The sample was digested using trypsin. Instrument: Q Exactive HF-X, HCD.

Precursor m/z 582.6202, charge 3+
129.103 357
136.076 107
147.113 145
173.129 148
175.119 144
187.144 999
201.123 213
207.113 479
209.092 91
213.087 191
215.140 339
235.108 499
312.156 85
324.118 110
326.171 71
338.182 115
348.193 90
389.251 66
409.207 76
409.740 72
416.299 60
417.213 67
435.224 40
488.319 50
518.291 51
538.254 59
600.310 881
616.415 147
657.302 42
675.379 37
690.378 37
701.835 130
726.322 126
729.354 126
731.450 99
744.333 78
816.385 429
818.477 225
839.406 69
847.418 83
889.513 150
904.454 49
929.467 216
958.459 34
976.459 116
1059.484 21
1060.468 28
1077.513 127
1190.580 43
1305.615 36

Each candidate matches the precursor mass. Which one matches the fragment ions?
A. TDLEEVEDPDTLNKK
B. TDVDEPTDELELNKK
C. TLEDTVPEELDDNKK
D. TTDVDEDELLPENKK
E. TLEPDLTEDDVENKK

Candidate E: TLEPDLTEDDVENKK.

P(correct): 99%
Matched peaks: y_1-H2O at 129.103; y_1 at 147.113; a_2 at 187.144; b_2 at 215.140; b_3-H2O at 326.171; y_3 at 389.251; y_4 at 518.291; b_5-H2O at 538.254; y_12++ at 701.835; y_7 at 847.418; y_8-H2O at 958.459; y_8 at 976.459; y_9-H2O at 1059.484; y_9-NH3 at 1060.468; y_9 at 1077.513; y_10 at 1190.580; y_11 at 1305.615